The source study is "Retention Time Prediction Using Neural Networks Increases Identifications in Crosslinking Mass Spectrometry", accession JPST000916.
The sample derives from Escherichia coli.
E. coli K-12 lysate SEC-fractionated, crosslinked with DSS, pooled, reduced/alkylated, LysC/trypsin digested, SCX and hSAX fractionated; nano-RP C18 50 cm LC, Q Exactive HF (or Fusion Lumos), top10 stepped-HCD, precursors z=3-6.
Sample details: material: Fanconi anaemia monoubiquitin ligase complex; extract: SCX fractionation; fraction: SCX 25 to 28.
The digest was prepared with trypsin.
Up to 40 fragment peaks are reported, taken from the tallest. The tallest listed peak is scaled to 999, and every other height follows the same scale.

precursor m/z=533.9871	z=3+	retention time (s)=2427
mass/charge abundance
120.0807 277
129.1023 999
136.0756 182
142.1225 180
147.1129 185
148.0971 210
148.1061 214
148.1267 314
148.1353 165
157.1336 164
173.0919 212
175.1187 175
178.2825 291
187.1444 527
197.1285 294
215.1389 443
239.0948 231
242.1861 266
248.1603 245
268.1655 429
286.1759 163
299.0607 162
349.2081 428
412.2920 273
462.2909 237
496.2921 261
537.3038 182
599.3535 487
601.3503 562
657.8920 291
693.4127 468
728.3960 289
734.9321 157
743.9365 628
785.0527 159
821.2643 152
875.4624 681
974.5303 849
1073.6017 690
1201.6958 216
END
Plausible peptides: {"LTALKVVFEHITTK": 0.99}
Mods: none | Bond coverage: 13 of 13 | Protein match: Dihydroorotase (pyrC, Q8X8N8) | Location: 169-182 | Protein's organism: Escherichia coli | Measured neutral mass: 1598.939 Da | Order not fixed by the main ion series: none
Matched peaks:
147.1129  y1 +K
248.1603  y2 +T
349.2081  y3 +T
462.2909  y4 +I
599.3535  y5 +H
728.3960  y6 +E
875.4624  y7 +F
974.5303  y8 +V
1073.6017  y9 +V
537.3038  y9(2+)
1201.6958  y10 +K
601.3503  y10(2+)
657.8920  y11(2+) +L
693.4127  y12(2+) +A
743.9365  y13(2+) +T
496.2921  y13(3+)
215.1389  b2 +LT
286.1759  b3 +A
129.1023  y1-H2O
734.9321  y13-H2O(2+)
197.1285  b2-H2O
268.1655  b3-H2O
187.1444  a2
173.0919  internal-TA
242.1861  internal-LK
412.2920  internal-ALKV
120.0807  imm. F